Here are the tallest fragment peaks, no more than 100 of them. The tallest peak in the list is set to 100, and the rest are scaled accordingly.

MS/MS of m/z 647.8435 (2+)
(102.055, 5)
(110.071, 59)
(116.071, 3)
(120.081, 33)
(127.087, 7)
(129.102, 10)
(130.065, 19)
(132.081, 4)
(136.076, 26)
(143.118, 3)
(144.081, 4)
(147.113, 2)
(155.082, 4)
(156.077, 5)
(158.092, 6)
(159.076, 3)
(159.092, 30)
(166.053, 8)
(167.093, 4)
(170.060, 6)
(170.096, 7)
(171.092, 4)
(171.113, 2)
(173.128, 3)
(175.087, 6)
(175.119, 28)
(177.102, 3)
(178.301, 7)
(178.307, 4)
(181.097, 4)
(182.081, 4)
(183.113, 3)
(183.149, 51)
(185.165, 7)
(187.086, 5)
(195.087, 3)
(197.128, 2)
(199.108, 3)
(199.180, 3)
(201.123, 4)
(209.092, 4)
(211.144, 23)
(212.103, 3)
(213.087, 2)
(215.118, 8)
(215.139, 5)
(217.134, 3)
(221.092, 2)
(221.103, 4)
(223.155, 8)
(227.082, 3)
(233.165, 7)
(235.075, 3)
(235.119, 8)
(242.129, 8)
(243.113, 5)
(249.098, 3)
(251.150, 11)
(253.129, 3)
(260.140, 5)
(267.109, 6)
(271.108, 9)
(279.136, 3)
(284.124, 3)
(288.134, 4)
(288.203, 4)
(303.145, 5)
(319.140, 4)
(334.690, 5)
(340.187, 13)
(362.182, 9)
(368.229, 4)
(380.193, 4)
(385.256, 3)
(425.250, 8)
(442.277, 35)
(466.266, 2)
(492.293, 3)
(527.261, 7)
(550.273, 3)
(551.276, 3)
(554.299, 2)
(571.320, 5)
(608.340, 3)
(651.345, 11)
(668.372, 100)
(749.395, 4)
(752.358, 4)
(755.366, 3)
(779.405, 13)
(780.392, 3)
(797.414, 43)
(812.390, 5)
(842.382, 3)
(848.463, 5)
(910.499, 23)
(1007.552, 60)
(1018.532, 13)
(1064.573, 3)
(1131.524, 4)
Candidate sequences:
* WTPIEPEGPLR (prob. 99%)
Mods: none
Molecular formula: C60H91N15O17
Theoretical neutral mass: 1293.6717 Da
Share of listed intensity explained: 53%
Bond coverage: 9 of 10
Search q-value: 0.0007
Organism: Scylla paramamosain
Precursor neutral mass: 1293.672 Da
Order not fixed by the main ion series: W1-T2
Ions assigned:
E immonium: 102.055
int. GP-CO: 127.087
int. GP: 155.082
y1-NH3: 158.092
W immonium: 159.092
int. TP-CO: 171.113
y1: 175.119
int. TP-H2O: 181.097
int. PI-CO: 183.149
int. TP: 199.108
int. PI: 211.144
a2: 260.140
int. PEG: 284.124
b2: 288.134
y2: 288.203
y6 2+: 334.690
int. PIE: 340.187
y3-NH3: 368.229
y3: 385.256
y4-NH3: 425.250
y4: 442.277
y5-NH3: 554.299
y5: 571.320
y6-NH3: 651.345
y6: 668.372
y7-H2O: 779.405
y7-NH3: 780.392
y7: 797.414
y8: 910.499
y9: 1007.552

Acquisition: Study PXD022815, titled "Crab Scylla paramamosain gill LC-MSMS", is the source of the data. Derived from Scylla paramamosain. The proteins underwent trypsin digestion. Spectra were acquired by HCD fragmentation; the instrument was Orbitrap Fusion Lumos.